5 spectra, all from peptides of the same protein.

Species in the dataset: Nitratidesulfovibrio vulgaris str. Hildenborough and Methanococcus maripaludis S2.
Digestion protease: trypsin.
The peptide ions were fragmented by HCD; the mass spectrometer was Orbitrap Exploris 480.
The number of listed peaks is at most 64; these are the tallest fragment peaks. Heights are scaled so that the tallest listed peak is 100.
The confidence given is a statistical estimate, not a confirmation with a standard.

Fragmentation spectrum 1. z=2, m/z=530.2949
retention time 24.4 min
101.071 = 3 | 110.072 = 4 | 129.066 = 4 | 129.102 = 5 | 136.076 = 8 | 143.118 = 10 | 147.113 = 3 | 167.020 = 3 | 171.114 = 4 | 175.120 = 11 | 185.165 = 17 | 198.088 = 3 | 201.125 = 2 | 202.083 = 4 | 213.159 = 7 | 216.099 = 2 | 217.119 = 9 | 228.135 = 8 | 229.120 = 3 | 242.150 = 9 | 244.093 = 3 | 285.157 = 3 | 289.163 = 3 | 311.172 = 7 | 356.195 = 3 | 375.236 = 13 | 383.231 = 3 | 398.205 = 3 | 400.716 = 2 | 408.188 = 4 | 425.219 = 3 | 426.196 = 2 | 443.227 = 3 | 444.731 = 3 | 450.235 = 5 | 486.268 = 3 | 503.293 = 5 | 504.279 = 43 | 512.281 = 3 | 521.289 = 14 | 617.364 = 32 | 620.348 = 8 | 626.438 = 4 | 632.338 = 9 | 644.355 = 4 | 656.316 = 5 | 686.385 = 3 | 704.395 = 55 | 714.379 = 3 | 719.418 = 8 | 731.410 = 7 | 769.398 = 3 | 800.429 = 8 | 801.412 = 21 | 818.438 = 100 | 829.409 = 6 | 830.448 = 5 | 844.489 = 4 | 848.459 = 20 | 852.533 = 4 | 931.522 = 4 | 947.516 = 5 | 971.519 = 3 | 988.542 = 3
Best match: AGINSIESLR
Match probability: 99%
What each peak is:
- a2, 101.071
- b2, 129.066
- int. GI-CO, 143.118
- int. GI, 171.114
- y1, 175.120
- int. SI, 201.125
- int. NS, 202.083
- int. IN, 228.135
- b3, 242.150
- int. GIN, 285.157
- b4, 356.195
- y3, 375.236
- y7-H2O(2+), 400.716
- b5-H2O, 425.219
- b5-NH3, 426.196
- b5, 443.227
- y4-H2O, 486.268
- y4, 504.279
- p-H2O(2+), 521.289
- y5, 617.364
- y6-H2O, 686.385
- y6, 704.395
- y7-H2O, 800.429
- y7-NH3, 801.412
- y7, 818.438
- y8, 931.522
- y9-NH3, 971.519
- y9, 988.542

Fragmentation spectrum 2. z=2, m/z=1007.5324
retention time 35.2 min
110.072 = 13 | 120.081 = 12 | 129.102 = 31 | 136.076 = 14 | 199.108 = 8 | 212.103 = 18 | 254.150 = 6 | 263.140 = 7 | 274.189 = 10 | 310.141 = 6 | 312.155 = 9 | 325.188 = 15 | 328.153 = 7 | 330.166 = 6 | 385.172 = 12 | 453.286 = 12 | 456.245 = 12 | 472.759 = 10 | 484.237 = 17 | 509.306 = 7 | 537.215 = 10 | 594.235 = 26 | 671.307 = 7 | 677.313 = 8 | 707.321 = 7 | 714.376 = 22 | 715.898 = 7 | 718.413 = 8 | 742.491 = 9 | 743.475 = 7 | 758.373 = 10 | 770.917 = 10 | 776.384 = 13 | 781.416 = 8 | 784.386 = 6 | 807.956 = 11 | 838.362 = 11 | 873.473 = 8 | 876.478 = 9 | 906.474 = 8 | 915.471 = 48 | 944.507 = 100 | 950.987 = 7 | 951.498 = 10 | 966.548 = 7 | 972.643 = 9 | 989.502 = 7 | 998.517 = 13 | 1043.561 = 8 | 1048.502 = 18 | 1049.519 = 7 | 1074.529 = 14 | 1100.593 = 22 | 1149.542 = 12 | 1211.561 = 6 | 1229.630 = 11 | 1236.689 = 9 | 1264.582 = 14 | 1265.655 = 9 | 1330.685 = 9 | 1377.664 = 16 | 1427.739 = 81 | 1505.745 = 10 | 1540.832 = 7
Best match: IAPNLKLDTPIMIGHMSY
Match probability: 99%
What each peak is:
- Imm-H, 110.072
- Imm-Y, 136.076
- int. LDT-H2O, 312.155
- int. PNL, 325.188
- int. LDT, 330.166
- int. PNLK, 453.286
- b5, 509.306
- y4, 537.215
- y5, 594.235
- y6, 707.321
- b15(2+), 807.956
- y7, 838.362
- b16(2+), 873.473
- y16-H2O(2+), 906.474
- y16(2+), 915.471
- y17(2+), 950.987
- b9, 966.548
- p-H2O(2+), 998.517
- y9, 1048.502
- y10, 1149.542
- y11, 1264.582
- y12, 1377.664
- y13, 1505.745

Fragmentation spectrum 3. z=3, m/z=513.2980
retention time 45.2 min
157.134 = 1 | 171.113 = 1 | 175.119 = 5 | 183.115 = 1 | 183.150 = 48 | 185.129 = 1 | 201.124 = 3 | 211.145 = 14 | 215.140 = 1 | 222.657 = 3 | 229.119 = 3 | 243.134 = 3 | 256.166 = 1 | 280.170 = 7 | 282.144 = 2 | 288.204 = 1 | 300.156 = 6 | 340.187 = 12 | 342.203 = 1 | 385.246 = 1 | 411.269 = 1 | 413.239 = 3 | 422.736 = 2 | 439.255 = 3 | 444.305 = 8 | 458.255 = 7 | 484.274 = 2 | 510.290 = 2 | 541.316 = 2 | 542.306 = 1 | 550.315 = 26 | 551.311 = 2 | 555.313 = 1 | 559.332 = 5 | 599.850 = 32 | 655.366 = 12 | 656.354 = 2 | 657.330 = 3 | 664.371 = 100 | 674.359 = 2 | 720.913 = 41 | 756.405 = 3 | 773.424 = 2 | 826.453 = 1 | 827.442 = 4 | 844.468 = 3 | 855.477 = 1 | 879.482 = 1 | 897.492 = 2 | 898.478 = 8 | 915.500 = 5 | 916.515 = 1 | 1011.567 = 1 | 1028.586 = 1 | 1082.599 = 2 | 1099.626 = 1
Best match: PIEVAIAAVDDRLR
Match probability: 99%
What each peak is:
- int. AI-CO, 157.134
- int. VA, 171.113
- y1, 175.119
- a2, 183.150
- int. AI, 185.129
- int. EV-CO, 201.124
- b2, 211.145
- int. IE-CO, 215.140
- y3(2+), 222.657
- int. EV, 229.119
- int. IE, 243.134
- int. AIA, 256.166
- y4(2+), 280.170
- int. EVA-H2O, 282.144
- y2, 288.204
- int. EVA, 300.156
- b3, 340.187
- int. IEV, 342.203
- int. IEVA, 413.239
- y7(2+), 422.736
- b4, 439.255
- y3, 444.305
- y8(2+), 458.255
- b5, 510.290
- y4-H2O, 541.316
- y4-NH3, 542.306
- y10(2+), 550.315
- y4, 559.332
- y11(2+), 599.850
- y12-H2O(2+), 655.366
- y5-H2O, 656.354
- y5-NH3, 657.330
- y12(2+), 664.371
- y5, 674.359
- y13(2+), 720.913
- y6-NH3, 756.405
- y6, 773.424
- y7-H2O, 826.453
- y7-NH3, 827.442
- y7, 844.468
- y8-H2O, 897.492
- y8-NH3, 898.478
- y8, 915.500
- y9-NH3, 1011.567
- y9, 1028.586
- y10-NH3, 1082.599
- y10, 1099.626

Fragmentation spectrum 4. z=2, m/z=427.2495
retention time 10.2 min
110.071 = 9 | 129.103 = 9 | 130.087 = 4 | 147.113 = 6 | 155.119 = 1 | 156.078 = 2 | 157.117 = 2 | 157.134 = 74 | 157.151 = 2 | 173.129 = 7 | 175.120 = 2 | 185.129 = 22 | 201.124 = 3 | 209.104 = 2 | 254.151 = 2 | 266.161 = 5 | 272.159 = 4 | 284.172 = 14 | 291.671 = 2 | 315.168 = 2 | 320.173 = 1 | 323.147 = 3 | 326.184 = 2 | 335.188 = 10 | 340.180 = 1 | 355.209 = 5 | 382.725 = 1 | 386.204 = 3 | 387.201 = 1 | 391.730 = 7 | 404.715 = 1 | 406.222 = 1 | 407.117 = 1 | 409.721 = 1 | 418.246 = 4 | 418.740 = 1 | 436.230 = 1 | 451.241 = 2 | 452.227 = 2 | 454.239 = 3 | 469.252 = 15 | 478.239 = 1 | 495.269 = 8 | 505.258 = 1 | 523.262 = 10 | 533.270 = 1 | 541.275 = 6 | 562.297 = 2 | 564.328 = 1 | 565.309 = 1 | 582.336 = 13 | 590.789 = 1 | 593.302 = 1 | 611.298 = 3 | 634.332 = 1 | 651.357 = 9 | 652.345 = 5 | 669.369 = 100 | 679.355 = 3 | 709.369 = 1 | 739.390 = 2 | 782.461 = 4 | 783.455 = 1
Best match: ALSLNAHK
Match probability: 99%
What each peak is:
- Imm-H, 110.071
- y1-H2O, 129.103
- y1-NH3, 130.087
- y1, 147.113
- a2, 157.134
- int. LS-CO, 173.129
- b2, 185.129
- int. LS, 201.124
- int. AH, 209.104
- b3-H2O, 254.151
- y2-H2O, 266.161
- b3, 272.159
- y2, 284.172
- y5(2+), 291.671
- int. SLN, 315.168
- int. NAH, 323.147
- y6-H2O(2+), 326.184
- y6(2+), 335.188
- y3, 355.209
- y7-H2O(2+), 382.725
- int. SLNA, 386.204
- y7(2+), 391.730
- p-H2O(2+), 418.246
- p-NH3(2+), 418.740
- int. LNAH, 436.230
- y4-H2O, 451.241
- y4-NH3, 452.227
- y4, 469.252
- y5-NH3, 565.309
- y5, 582.336
- y6-H2O, 651.357
- y6-NH3, 652.345
- y6, 669.369

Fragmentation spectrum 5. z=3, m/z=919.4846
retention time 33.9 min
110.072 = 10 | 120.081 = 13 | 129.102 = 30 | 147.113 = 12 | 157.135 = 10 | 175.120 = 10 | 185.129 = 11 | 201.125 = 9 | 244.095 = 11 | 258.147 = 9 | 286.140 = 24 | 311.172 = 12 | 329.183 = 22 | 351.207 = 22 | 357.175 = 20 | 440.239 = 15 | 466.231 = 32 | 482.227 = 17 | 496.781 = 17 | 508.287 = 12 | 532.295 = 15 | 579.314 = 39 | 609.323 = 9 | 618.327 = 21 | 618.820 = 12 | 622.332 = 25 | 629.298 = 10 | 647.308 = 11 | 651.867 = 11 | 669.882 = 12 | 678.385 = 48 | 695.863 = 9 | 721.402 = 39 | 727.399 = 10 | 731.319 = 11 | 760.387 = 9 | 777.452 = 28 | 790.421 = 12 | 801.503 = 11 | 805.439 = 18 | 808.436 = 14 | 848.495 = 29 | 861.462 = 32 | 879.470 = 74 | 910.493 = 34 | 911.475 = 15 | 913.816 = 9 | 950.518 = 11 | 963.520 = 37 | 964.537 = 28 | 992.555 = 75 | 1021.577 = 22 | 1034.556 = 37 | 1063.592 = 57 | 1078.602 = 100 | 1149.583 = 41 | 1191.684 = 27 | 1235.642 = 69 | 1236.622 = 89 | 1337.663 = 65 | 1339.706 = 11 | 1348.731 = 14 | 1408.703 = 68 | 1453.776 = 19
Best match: ISAVHNVSAIAN[Deamidated]GIATSDADAVVIDGFK
Match probability: 95%
What each peak is:
- Imm-H, 110.072
- Imm-F, 120.081
- y1-H2O, 129.102
- y1, 147.113
- int. AI-CO, 157.135
- int. AI, 185.129
- b2, 201.125
- int. AN[Deamidated]G, 244.095
- int. SAV, 258.147
- int. N[Deamidated]GI, 286.140
- y3, 351.207
- int. IAN[Deamidated]G, 357.175
- b9(2+), 440.239
- y4, 466.231
- b10(2+), 496.781
- b5, 508.287
- b11(2+), 532.295
- y5, 579.314
- b13-H2O(2+), 609.323
- b13(2+), 618.327
- y12(2+), 618.820
- b6, 622.332
- y6, 678.385
- b7, 721.402
- y7, 777.452
- b8-H2O, 790.421
- b8, 808.436
- y8, 848.495
- b9-H2O, 861.462
- b9, 879.470
- y9, 963.520
- b10, 992.555
- y10, 1034.556
- b11, 1063.592
- y11, 1149.583
- b13, 1235.642
- y12, 1236.622
- y13, 1337.663
- b14, 1348.731
- y14, 1408.703

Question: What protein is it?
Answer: Archaeal glutamate synthase [NADPH] (gltB, Q6M137, Methanococcus maripaludis).

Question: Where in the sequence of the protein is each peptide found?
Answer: IAPNLKLDTPIMIGHMSY (168-185), ALSLNAHK (187-194), ISAVHNVSAIANGIATSDADAVVIDGFK (320-347), PIEVAIAAVDDRLR (364-377), AGINSIESLR (475-484).

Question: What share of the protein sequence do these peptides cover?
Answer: Of the 510 residues in the protein, the peptides cover 78, or 15%.